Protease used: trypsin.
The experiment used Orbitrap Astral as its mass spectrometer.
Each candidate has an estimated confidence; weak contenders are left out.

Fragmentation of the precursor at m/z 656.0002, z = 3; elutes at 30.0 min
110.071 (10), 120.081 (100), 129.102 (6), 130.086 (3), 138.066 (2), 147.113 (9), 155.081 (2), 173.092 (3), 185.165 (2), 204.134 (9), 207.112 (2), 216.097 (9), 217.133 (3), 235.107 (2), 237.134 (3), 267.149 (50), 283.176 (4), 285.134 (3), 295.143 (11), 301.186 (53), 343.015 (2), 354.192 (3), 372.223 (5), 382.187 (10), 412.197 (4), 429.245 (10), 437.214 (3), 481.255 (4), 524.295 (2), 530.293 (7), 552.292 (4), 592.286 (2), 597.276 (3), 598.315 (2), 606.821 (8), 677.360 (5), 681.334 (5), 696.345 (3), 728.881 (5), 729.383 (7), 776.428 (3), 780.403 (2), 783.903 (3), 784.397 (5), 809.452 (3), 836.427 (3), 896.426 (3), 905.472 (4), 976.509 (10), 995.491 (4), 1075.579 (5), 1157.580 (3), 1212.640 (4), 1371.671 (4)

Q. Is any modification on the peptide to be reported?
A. No, none to report.

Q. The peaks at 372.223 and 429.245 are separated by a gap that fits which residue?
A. Here the gap is 57.022, a match for glycine (G) with its residue mass of 57.021.

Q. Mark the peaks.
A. 147.113 (y1 +K) | 204.134 (y2 +G) | 301.186 (y3 +P) | 372.223 (y4 +A) | 429.245 (y5 +G) | 530.293 (y6 +T) | 677.360 (y7 +F) | 776.428 (y8 +V) | 905.472 (y9 +E) | 976.509 (y10 +A) | 1075.579 (y11 +V) | 1212.640 (y12 +H) | 606.821 (y12^2) | 728.881 (y14^2 +PF) | 836.427 (y16^2 +SQ) | 295.143 (b2 +FF) | 129.102 (y1-H2O) | 130.086 (y1-NH3) | 283.176 (y3-H2O) | 783.903 (y15-H2O^2) | 784.397 (y15-NH3^2) | 267.149 (a2) | 155.081 (internal PG) | 207.112 (internal FS-CO) | 216.097 (internal SQ) | 235.107 (internal FS) | 237.134 (internal HV) | 285.134 (internal FH) | 382.187 (internal PFH) | 437.214 (internal HVAE) | 481.255 (internal PFHV) | 552.292 (internal PFHVA) | 681.334 (internal PFHVAE) | 110.071 (imm(H)) | 120.081 (imm(F)) | 729.383 (y14^2+i)

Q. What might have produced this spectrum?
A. FFSQPFHVAEVFTGAPGK - 0.99

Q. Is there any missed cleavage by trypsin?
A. No.